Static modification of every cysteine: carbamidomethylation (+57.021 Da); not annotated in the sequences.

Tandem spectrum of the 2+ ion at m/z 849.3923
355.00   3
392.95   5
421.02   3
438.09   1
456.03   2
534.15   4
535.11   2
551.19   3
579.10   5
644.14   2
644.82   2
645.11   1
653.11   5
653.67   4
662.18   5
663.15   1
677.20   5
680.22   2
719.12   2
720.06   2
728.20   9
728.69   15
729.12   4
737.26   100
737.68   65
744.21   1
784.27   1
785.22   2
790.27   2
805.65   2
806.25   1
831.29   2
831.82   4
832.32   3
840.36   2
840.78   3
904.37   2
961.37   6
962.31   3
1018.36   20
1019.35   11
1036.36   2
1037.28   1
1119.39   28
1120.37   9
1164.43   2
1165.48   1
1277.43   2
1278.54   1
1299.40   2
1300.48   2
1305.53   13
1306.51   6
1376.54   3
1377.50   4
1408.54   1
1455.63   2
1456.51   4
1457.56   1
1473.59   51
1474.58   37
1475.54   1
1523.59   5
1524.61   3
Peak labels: 421.02 is y3+ +MDR; 534.15 is y4+ +L; 790.27 is y6+ +QQ; 904.37 is y7+ +N; 961.37 is y8+ +G; 1018.36 is y9+ +G; 1119.39 is y10+ +T; 1305.53 is y11+ +W; 653.11 is y11++; 1376.54 is y12+ +A; 1473.59 is y13+ +P; 737.68 is y13++; 392.95 is b4+; 579.10 is b5+ +W; 680.22 is b6+ +T; 737.26 is b7+ +G; 1036.36 is b10+ +GNQ; 1164.43 is b11+ +Q; 1408.54 is b13+ +LM; 1523.59 is b14+ +D; 1456.51 is y13-NH3+; 728.20 is y13-H2O++; 551.19 is a5+; 840.36 is precursor-H2O++; 962.31 is y8+ iso1; 1037.28 is b10+ iso1; 1120.37 is y10+ iso1; 1165.48 is b11+ iso1; 1306.51 is y11+ iso1; 1457.56 is y13-NH3+ iso1; 1474.58 is y13+ iso1; 1524.61 is b14+ iso1
Putative IDs:
1. SHPAWTGGNQQLMDR (0.99)
Theoretical neutral mass: 1696.7740 Da
Backbone bonds with an ion: 13 of 14
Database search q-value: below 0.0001
Source protein: Large ribosomal subunit protein bL31 (rpmE, B5ZPA7)
Residues: 43-57
Neutral mass: 1696.770 Da
Order taken from the database: S1-H2

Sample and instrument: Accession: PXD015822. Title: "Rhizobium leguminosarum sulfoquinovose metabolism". Sample source (organism): Rhizobium cf. leguminosarum. Sample details: material: whole cell lysate; treatment: sulfoquinovose. Cleavage enzyme: trypsin. Which instrument and fragmentation? LTQ Orbitrap Elite and CID. Expect fragment mass errors of up to 0.5 m/z.